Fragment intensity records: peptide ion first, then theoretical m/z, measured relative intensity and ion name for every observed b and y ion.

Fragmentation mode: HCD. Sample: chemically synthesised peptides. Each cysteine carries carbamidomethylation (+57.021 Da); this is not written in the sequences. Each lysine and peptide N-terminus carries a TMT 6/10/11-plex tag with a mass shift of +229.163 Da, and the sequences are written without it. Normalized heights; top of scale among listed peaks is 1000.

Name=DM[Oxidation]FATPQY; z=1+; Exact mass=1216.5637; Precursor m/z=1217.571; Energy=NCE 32
[310.140, 43] y(2)
[345.197, 413] b(1)
[407.193, 348] y(3)
[492.233, 261] b(2)
[508.240, 87] y(4)
[639.301, 391] b(3)
[710.338, 935] b(4)
[811.386, 1000] b(5)
[1036.497, 87] b(7)

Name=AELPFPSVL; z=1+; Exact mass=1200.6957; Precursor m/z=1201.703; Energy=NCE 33
[231.170, 30] y(2)
[301.207, 130] b(1)
[318.202, 10] y(3)
[415.255, 340] y(4)
[430.250, 890] b(2)
[543.334, 1000] b(3)
[562.324, 40] y(5)
[640.387, 290] b(4)
[659.376, 160] y(6)
[772.460, 50] y(7)
[787.455, 600] b(5)
[884.508, 10] b(6)
[971.540, 110] b(7)
[1070.608, 90] b(8)

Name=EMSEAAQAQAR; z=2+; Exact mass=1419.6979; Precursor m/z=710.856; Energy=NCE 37
[175.119, 830] y(1)
[246.156, 140] y(2)
[359.213, 1000] b(1)
[374.215, 80] y(3)
[445.252, 150] y(4)
[490.253, 380] b(2)
[573.310, 110] y(5)
[577.285, 290] b(3)
[644.347, 200] y(6)
[706.328, 780] b(4)
[715.385, 560] y(7)
[777.365, 1000] b(5)
[844.427, 190] y(8)
[848.402, 810] b(6)
[931.459, 520] y(9)
[976.461, 520] b(7)
[1047.498, 350] b(8)
[1062.500, 800] y(10)
[1175.556, 180] b(9)

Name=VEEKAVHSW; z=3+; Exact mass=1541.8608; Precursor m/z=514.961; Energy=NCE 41
[205.097, 170] y(1)
[292.129, 100] y(2)
[329.239, 80] b(1)
[429.188, 30] y(3)
[458.281, 110] b(2)
[472.794, 490] b(4) 2+
[508.313, 1000] b(5) 2+
[557.847, 420] b(6) 2+
[587.324, 100] b(3)
[626.377, 20] b(7) 2+
[944.582, 20] b(4)
[956.552, 10] y(6)
[1015.619, 30] b(5)

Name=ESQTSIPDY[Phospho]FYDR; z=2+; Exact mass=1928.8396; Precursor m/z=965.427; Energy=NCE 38
[175.119, 1000] y(1)
[290.146, 150] y(2)
[359.213, 510] b(1)
[446.245, 230] b(2)
[453.209, 100] y(3)
[574.303, 330] b(3)
[600.278, 90] y(4)
[675.351, 270] b(4)
[762.383, 750] b(5)
[843.307, 580] y(5)
[875.467, 520] b(6)
[1055.387, 530] y(7)
[1087.547, 220] b(8)
[1168.471, 80] y(8)
[1255.503, 100] y(9)
[1330.577, 20] b(9)
[1356.551, 70] y(10)
[1477.645, 10] b(10)
[1571.641, 60] y(12)
[1755.735, 40] b(12)

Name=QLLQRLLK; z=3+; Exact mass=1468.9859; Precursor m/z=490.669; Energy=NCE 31
[358.229, 20] b(1)
[376.276, 60] y(1)
[434.782, 60] b(5) 2+
[471.313, 50] b(2)
[489.360, 50] y(2)
[491.324, 1000] b(6) 2+
[547.866, 20] b(7) 2+
[584.397, 40] b(3)
[602.444, 50] y(3)
[712.456, 10] b(4)